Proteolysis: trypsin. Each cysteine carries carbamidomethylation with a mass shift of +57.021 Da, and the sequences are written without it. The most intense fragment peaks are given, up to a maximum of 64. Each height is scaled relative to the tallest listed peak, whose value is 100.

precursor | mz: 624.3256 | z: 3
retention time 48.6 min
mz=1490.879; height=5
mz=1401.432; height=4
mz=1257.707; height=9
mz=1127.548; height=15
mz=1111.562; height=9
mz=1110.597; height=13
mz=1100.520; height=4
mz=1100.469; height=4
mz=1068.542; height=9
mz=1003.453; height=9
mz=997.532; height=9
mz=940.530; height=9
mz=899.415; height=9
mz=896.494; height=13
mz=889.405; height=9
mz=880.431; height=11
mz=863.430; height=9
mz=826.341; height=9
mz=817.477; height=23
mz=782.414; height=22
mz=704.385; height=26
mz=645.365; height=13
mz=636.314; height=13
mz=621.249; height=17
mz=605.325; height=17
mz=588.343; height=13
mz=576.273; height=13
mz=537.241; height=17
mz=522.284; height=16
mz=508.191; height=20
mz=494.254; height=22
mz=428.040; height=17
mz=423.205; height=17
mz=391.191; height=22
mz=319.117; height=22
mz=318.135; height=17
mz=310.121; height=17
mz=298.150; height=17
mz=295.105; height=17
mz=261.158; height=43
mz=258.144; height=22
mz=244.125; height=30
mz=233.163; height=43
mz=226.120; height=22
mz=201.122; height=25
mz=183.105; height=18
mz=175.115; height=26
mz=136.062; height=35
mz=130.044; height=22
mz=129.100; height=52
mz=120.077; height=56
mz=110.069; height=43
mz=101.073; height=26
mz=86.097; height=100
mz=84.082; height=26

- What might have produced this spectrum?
  DSQGLIFLTNHGDLVNK, probability 99%

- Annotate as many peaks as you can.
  {"immonium K-NH3": 84.082, "immonium L/I": 86.097, "immonium Q": 101.073, "immonium H": 110.069, "y1-H2O": 129.100, "y2-NH3": 244.125, "y2": 261.158, "HGD internal": 310.121, "HGDL internal": 423.205, "y5": 588.343, "b11-NH3^2": 605.325, "y6": 645.365, "y7": 782.414, "y8": 896.494, "y9": 997.532, "y10": 1110.597, "y11": 1257.707}

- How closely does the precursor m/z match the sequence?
  The error is -1.9 ppm, given a calculated m/z of 624.3268.

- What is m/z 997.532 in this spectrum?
  Ion: y9. m/z: 997.532. Corresponds to the last 9 residues (TNHGDLVNK), charge 1+.

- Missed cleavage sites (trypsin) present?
  Missed sites: 0.